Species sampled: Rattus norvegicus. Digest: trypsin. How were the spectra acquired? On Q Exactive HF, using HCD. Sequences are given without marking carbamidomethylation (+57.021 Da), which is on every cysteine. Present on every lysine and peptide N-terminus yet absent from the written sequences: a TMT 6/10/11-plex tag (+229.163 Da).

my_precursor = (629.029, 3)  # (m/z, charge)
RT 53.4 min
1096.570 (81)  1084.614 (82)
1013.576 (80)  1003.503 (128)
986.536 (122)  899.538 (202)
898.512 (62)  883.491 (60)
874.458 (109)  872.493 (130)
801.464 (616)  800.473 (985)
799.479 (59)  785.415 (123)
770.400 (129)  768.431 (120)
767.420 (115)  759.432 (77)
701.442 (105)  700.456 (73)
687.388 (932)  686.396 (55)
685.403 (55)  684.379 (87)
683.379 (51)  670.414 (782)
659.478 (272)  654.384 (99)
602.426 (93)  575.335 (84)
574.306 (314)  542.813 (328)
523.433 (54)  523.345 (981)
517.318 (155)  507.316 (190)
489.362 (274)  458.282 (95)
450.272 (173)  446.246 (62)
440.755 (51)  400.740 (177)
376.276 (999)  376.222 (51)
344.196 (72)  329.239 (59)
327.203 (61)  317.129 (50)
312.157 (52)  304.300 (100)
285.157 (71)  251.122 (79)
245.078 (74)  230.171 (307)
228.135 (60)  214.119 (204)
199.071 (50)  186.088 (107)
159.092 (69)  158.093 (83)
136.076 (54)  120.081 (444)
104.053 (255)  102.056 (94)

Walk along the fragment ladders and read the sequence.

Precursor m/z = 629.029, charge = 3+, neutral mass = 1884.065 Da.

y ladder (C-terminus first), start = water + proton (19.018):
y1 376.276: +357.258 = K(+229.16)
y2 523.345: +147.069 = F
y3 670.414: +147.069 = F
y4 801.464: +131.050 = M
y5 872.493: +71.029 = A
y6 986.536: +114.043 = N
Mass difference, last y ion to MH+: 898.54 = a gap, left open

b ladder (N-terminus first), start = proton (1.007):
b2 446.246: +445.239 = maybe D + T, or E + S, after taking off the terminal +229.16; order not shown
b 574.306: +128.060 = maybe Q, or A + G; order not shown
b 687.388: +113.082 = L/I
b 800.473: +113.085 = L/I
b 899.538: +99.065 = V
b 1013.576: +114.038 = N
b 1084.614: +71.038 = A

So far the sequence reads [445.239 Da][128.060 Da]LLVNAMFFK, with masses in place of the unread parts. Leu and Ile weigh the same, so both are written L.

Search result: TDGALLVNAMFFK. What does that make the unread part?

(tmt)-TD accounts for the 445.239 gap (calc. 445.238).
GA accounts for the 128.060 gap (calc. 128.059).
Peptide mass: 1884.058 Da (calculated).

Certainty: 99%
Explained peaks: {"104.05": "imm. M", "120.08": "imm. F", "158.09": "internal NA-CO", "186.09": "internal NA", "214.12": "internal VN", "230.17": "tag ion", "285.16": "internal VNA", "317.13": "internal NAM", "327.20": "internal LVN", "376.28": "y1", "446.25": "b2", "523.35": "y2", "574.31": "b4", "670.41": "y3", "687.39": "b5", "800.47": "b6", "801.46": "y4", "872.49": "y5", "899.54": "b7", "986.54": "y6", "1013.58": "b8", "1084.61": "b9"}